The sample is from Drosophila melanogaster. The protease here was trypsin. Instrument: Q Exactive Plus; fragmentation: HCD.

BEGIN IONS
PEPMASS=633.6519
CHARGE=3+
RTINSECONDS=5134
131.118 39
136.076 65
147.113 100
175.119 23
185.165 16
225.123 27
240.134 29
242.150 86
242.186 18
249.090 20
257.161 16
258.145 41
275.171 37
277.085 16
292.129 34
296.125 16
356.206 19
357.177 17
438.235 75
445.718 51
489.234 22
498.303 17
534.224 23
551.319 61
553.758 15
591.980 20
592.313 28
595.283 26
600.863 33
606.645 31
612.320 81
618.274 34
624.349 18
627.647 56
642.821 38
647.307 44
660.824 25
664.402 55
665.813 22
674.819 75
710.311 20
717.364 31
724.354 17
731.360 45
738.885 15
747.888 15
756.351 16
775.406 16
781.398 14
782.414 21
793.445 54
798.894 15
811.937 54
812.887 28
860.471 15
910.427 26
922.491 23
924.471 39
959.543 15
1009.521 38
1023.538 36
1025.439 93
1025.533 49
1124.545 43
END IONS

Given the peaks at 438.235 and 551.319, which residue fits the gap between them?
The interval measures 113.084 and matches leucine or isoleucine (L/I), residue mass 113.084.

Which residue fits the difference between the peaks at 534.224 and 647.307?
The gap comes to 113.083. The residue that fits is leucine or isoleucine (L/I), residue mass 113.084.

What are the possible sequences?
M[Oxidation]EKELKDSEELIYQK - 99%

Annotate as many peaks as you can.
{"y1": 147.113, "prec-CH4SO+++": 612.320, "y3": 438.235, "b11++": 674.819, "imm(Y)": 136.076, "y4": 551.319, "prec-H2O+++": 627.647, "y5": 664.402, "y6": 793.445, "y13++": 811.937, "b7++": 445.718, "b12++": 731.360, "b5": 647.307, "y9": 1124.545, "y2-NH3": 258.145, "y8": 1009.521, "y2": 275.171, "b10++": 618.274, "internal-YQ": 292.129, "b13++": 812.887, "y7": 922.491, "b4": 534.224, "b11-H2O++": 665.813, "b8++": 489.234, "a2": 249.090, "internal-LK": 242.186, "b6": 775.406, "b2": 277.085, "y2-H2O": 257.161, "y12-H2O++": 738.885, "y12++": 747.888, "b9++": 553.758}
Another precursor seems to contribute: LQDSLDQYER (2+, m/z 633.80): y1 175.119, b2 242.150, b3 357.177, y4 595.283, y5 710.311, y7 910.427